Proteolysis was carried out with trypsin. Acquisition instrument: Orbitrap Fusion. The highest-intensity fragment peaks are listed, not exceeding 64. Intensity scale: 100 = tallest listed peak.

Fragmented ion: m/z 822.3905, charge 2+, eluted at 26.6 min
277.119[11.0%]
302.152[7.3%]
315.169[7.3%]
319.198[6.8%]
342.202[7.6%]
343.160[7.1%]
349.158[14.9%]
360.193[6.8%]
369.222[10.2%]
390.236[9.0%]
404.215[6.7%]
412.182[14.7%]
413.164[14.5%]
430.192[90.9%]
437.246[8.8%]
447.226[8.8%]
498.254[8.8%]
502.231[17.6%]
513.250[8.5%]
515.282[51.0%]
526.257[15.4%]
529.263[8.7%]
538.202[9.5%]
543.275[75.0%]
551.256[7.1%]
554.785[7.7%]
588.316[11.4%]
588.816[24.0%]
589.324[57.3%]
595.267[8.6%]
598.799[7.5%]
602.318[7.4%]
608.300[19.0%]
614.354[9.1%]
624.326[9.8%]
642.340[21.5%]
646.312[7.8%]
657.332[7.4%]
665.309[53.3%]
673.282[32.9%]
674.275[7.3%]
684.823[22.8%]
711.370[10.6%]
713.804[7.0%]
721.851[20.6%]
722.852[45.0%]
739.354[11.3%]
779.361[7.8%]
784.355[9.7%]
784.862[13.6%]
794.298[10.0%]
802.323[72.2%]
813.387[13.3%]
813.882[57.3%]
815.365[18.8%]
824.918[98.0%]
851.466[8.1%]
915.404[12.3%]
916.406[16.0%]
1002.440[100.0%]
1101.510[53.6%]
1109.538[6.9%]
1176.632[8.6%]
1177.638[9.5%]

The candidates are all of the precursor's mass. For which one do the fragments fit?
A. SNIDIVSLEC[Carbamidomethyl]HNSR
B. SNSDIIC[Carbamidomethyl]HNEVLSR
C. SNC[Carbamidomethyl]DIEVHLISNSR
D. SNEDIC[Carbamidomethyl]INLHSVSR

A

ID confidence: 0.99
What each peak is: b3 at 315.169, IDI internal at 342.202, NID internal at 343.160, b4-H2O at 412.182, b4-NH3 at 413.164, b4 at 430.192, y4 at 513.250, a5 at 515.282, b5-NH3 at 526.257, b5 at 543.275, y9++ at 551.256, y10-H2O++ at 598.799, b6-H2O at 624.326, b6 at 642.340, y11++ at 665.309, y5 at 673.282, b7-H2O at 711.370, y12++ at 721.851, y6 at 802.323, p-H2O++ at 813.387, p-NH3++ at 813.882, y7 at 915.404, y8 at 1002.440, y9 at 1101.510